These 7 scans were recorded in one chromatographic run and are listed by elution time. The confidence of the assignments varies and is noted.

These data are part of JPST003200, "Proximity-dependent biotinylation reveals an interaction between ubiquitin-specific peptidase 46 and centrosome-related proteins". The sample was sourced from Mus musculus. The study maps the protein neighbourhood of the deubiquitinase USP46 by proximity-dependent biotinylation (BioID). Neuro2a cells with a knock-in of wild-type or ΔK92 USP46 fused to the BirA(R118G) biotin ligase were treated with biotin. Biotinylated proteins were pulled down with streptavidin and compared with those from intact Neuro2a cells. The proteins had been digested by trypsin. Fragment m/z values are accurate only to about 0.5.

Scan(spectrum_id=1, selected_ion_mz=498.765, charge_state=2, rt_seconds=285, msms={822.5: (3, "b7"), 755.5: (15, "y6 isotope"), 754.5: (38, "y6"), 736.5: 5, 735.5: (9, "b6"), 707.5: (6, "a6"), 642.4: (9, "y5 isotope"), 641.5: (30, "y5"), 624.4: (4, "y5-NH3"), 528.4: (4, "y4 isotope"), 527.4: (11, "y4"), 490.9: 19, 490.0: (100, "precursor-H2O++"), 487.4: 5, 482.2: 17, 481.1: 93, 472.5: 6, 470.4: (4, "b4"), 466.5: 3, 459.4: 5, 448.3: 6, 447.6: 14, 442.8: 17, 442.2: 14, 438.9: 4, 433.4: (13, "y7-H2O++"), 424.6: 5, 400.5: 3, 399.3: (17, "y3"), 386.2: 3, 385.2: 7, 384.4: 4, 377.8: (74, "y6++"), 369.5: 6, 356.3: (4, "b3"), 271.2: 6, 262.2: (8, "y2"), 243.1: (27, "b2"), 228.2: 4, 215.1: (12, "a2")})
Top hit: LELNQHSR, probability 99%
Matched intensity: 61%; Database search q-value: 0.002; From protein: Acetyl-CoA carboxylase 1 (Acaca, Q5SWU9)

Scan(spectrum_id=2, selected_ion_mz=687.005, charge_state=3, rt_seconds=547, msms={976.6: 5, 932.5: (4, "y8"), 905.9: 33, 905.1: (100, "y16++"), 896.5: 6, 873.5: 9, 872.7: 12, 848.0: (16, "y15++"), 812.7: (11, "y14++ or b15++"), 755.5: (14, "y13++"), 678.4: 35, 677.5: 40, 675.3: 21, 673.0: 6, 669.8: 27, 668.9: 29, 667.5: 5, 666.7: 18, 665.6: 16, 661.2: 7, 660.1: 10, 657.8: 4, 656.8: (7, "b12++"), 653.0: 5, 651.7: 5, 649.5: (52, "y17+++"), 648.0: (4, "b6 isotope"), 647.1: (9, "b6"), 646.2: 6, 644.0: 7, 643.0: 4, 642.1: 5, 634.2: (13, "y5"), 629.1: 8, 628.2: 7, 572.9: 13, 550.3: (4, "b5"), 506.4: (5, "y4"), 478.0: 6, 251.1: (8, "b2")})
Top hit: IHNANPELTDGQIQAM[Oxidation]LR with a sodium ion in place of a proton (+21.982 Da) (unlocalised), probability 90%
From protein: Acetyl-CoA carboxylase 1 (Acaca, Q5SWU9)

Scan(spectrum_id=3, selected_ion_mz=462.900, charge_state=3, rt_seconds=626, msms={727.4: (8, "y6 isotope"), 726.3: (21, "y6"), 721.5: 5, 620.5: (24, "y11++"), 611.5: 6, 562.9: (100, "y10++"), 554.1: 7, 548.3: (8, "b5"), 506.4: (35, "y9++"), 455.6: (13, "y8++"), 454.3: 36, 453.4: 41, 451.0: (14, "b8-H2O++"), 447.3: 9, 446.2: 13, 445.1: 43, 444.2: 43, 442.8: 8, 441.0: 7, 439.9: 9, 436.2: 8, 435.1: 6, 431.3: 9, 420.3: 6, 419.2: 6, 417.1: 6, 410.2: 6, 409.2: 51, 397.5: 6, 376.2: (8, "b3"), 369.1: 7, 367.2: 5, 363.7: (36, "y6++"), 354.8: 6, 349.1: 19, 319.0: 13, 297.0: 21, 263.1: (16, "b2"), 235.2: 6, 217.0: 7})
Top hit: FDLTAIPC[Carbamidomethyl]ANHK, probability 99%
Matched intensity: 40%; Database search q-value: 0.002; From protein: Acetyl-CoA carboxylase 1 (Acaca, Q5SWU9)

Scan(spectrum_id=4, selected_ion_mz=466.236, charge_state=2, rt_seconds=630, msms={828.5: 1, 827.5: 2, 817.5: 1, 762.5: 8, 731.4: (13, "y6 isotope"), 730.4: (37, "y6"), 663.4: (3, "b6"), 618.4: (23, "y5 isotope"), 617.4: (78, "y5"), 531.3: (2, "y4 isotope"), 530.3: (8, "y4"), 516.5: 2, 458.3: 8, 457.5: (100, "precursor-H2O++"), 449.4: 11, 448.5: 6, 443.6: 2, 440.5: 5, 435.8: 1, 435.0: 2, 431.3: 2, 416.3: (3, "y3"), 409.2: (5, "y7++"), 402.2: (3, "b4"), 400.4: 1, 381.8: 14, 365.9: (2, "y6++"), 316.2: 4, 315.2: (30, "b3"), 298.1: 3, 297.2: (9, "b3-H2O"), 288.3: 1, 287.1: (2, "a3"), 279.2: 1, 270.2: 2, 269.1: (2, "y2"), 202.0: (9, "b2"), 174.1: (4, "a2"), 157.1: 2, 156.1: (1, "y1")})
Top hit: NSISNFLH, probability 99%
Matched intensity: 81%; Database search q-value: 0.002; From protein: Acetyl-CoA carboxylase 1 (Acaca, Q5SWU9)

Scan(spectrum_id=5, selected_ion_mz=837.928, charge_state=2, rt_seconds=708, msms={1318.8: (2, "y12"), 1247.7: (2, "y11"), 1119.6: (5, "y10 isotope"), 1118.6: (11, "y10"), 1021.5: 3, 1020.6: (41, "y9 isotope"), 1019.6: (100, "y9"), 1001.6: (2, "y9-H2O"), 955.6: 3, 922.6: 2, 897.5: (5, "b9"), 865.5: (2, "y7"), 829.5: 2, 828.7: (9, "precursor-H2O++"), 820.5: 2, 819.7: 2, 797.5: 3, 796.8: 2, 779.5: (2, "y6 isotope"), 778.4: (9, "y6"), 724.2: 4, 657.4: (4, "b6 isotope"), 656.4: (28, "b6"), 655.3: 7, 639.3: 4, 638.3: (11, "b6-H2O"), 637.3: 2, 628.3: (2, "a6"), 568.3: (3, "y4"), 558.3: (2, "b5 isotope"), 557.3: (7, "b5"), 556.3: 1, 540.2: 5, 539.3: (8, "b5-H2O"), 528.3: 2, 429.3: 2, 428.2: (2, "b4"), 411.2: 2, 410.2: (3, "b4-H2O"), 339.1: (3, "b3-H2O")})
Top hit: Q[Deamidated]VQAEVPGSPIFVM[Oxidation]R, probability 55% or QVQ[Deamidated]AEVPGSPIFVM[Oxidation]R, probability 40%
From protein: Acetyl-CoA carboxylase 1 (Acaca, Q5SWU9)

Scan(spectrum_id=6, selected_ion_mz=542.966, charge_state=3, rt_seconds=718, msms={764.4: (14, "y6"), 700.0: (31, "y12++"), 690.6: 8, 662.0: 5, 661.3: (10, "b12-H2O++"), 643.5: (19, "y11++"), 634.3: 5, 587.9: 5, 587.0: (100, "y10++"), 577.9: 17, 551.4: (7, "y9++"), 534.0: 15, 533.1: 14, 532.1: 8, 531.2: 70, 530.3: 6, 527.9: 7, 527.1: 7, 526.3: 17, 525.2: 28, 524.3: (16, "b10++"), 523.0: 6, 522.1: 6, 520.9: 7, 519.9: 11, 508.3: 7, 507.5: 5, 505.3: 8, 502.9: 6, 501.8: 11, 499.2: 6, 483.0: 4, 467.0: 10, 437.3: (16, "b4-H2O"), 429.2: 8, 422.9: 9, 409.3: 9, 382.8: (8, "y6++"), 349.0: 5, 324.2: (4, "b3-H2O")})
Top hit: Q[Deamidated]VLIASHLPSYELR, probability 98%
Matched intensity: 41%

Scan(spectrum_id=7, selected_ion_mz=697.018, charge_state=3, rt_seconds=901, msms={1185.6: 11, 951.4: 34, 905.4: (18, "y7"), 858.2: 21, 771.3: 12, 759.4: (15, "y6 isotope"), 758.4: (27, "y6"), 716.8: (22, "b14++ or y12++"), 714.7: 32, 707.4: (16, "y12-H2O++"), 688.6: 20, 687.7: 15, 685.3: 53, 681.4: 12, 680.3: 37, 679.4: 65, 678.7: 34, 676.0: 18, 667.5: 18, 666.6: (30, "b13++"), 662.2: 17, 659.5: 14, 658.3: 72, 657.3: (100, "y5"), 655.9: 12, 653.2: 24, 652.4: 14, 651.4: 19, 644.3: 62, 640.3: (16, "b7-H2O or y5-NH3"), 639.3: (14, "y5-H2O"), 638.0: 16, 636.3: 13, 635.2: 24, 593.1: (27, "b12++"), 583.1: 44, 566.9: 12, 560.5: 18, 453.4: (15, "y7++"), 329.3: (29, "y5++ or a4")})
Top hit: VASVSDVLLDNAFTPPC[Carbamidomethyl]QR, probability 90%
Matched intensity: 31%; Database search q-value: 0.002; From protein: Acetyl-CoA carboxylase 1 (Acaca, Q5SWU9)